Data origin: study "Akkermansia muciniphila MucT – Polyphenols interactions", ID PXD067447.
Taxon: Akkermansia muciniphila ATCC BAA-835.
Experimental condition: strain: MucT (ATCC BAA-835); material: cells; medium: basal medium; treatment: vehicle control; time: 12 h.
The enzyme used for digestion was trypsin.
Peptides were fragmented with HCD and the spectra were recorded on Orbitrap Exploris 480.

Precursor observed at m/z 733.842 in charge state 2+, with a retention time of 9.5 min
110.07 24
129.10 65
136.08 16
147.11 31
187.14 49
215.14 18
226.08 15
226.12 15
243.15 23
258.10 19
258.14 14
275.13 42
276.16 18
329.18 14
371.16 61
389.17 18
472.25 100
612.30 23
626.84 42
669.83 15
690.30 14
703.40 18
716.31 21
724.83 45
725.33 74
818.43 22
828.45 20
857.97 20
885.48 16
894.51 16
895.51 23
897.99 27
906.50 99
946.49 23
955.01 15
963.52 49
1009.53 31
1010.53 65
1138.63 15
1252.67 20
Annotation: y1 +K 147.11, y2 +E 276.16, y6 703.40, y7 +D 818.43, y8 +Q 946.49, y11 2+ +GGY 612.30, y1-H2O 129.10, y2-H2O 258.14, b2-H2O 226.08, p-H2O 2+ 724.83, p-NH3 2+ 725.33, AKE internal 329.18, Y immonium 136.08
Call: ENGGYQDAKEVEK
Probability: 99%
Formula: C61H95N17O25 | Calculated monoisotopic mass: 1465.6685 Da | Explained intensity: 30% | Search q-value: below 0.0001 | Organism: Akkermansia muciniphila | Measured neutral mass: 1465.669 Da